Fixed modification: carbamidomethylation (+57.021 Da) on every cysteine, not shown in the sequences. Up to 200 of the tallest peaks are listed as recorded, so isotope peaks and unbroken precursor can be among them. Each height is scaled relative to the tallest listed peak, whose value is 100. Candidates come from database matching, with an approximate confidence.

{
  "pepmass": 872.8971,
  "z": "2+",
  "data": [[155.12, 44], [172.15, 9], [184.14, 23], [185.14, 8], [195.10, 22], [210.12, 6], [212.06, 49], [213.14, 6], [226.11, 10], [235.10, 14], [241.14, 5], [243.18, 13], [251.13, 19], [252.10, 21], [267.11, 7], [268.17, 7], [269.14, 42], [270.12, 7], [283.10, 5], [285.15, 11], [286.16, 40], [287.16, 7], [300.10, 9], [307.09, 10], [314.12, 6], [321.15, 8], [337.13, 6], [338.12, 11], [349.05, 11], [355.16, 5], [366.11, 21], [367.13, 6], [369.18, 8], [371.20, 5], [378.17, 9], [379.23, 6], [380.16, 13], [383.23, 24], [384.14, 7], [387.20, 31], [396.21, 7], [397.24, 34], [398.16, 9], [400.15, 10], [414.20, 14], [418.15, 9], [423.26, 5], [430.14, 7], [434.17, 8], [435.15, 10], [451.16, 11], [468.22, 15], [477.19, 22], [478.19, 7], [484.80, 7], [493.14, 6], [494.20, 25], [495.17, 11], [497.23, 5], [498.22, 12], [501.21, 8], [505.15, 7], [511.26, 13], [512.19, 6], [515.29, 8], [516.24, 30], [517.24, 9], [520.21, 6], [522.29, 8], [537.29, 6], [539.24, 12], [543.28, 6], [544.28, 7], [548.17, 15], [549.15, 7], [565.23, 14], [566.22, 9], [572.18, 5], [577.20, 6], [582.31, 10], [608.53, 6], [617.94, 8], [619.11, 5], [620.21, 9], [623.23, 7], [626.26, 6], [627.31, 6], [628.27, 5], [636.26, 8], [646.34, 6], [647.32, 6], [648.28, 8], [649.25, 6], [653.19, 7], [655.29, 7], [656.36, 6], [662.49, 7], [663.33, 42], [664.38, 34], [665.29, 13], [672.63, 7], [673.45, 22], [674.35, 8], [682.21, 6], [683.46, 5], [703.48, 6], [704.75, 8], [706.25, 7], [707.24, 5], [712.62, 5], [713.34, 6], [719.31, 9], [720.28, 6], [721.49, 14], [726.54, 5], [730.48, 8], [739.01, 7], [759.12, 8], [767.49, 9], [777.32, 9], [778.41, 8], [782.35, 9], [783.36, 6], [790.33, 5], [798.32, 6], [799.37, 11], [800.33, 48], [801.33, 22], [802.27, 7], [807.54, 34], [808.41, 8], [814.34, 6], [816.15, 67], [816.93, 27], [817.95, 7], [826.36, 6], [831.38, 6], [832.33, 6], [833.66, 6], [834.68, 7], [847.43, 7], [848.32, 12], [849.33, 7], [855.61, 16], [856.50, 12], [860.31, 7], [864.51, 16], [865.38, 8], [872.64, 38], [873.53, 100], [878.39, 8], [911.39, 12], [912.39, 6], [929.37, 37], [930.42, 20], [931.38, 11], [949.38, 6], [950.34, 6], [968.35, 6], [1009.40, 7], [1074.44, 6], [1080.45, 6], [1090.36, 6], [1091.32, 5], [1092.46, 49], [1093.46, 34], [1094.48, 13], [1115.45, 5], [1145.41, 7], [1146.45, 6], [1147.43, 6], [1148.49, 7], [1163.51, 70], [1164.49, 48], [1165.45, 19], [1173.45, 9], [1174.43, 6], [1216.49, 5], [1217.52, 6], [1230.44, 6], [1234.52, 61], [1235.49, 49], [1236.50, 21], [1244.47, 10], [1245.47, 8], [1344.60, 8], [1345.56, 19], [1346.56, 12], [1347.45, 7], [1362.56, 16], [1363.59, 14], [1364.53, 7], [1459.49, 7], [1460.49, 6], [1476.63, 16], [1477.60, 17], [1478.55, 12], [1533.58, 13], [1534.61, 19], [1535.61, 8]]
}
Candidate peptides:
  NPGNQAAYEHFETMK(+8) (near certain, 99%)
Modifications: a heavy SILAC label on K15
Chemical formula: C69[13C]6H109N19[15N]2O25S
Calculated mass: 1743.7766 Da
Error: +1.7 ppm
Cleavages seen: 13 of 14
Protein match: Vinculin (VCL, P18206)
Taxon: Homo sapiens
Neutral mass: 1743.780 Da
Order taken from the database: N1-P2
Peak assignments:
  1163.51 y9
  1234.52 y10
  1092.46 y8
  1235.49 y10 isotope
  212.06 b2
  800.33 y6
  1164.49 y9 isotope
  155.12 y1
  663.33 y5
  269.14 b3
  286.16 y2
  929.37 y7
  1093.46 y8 isotope
  387.20 y3
  516.24 y4
  494.20 b5-NH3
  383.23 b4
  184.14 a2
  195.10 b2-NH3
  801.33 y6 isotope
  252.10 b3-NH3
  366.11 b4-NH3
  930.42 y7 isotope
  1345.56 y11-NH3
  251.13 b3-H2O
  1477.60 y12 isotope
  1476.63 y12
  1362.56 y11
  1363.59 y11 isotope
  565.23 b6-NH3
  511.26 b5
  1533.58 y13
  911.39 y7-H2O
  1346.56 y11-NH3 isotope
  498.22 y4-H2O
  495.17 b5-NH3 isotope
  582.31 b6 or y9 2+
  517.24 y4 isotope
  782.35 y6-H2O
  1344.60 y11-H2O
  369.18 y3-H2O
  636.26 b7-NH3
  384.14 b4 isotope
  653.19 b7
  268.17 y2-H2O
  1074.44 y8-H2O
  512.19 b5 isotope
  1217.52 y10-NH3
  367.13 b4-NH3 isotope
  493.14 b5-H2O
  798.32 b8-H2O
  1216.49 y10-H2O
  355.16 a4
  241.14 a3

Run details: Sample from Homo sapiens. The instrument was Orbitrap Fusion. MS2 resolution: low (0.5 m/z tolerance).